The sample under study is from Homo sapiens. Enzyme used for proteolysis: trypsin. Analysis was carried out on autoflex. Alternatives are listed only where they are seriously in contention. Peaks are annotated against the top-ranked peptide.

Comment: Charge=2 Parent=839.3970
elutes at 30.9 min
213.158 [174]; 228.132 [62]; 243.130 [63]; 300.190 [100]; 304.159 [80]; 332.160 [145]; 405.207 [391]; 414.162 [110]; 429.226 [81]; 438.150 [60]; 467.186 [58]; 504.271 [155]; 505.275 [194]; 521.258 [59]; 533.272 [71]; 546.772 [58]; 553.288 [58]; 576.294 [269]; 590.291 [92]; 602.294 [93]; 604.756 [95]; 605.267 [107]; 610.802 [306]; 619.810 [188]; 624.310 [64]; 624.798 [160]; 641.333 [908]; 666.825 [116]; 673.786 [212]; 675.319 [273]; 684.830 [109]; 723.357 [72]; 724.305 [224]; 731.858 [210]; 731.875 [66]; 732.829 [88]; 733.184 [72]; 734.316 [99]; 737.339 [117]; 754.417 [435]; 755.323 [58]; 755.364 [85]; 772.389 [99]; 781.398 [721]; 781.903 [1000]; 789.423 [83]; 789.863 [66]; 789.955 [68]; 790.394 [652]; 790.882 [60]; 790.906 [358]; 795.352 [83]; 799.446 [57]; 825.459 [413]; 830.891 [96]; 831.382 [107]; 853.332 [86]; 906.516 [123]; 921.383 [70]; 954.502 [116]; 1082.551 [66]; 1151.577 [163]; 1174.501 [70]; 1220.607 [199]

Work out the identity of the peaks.
ion	m/z
y2	304.159
y3	405.207
y4	504.271
y5	641.333
y6	754.417
y7	825.459
y8	954.502
y9	1082.551
y13++	789.863
b2	213.158
b4	429.226
b6	724.305
b7	853.332
b10	1174.501
y5-NH3	624.310
y9-NH3++	533.272
y10-H3PO4	1151.577
y10-H3PO4++	576.294
y11-H3PO4++	619.810
b7-H3PO4	755.364
p-H3PO4++	790.394
p-NH3++	830.891

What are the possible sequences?
  VLESS[Phospho]QEALHVTER [high, 98%]

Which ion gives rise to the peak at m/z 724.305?
m/z 724.305 is b6: the first 6 residues (VLESSQ), charge 1+.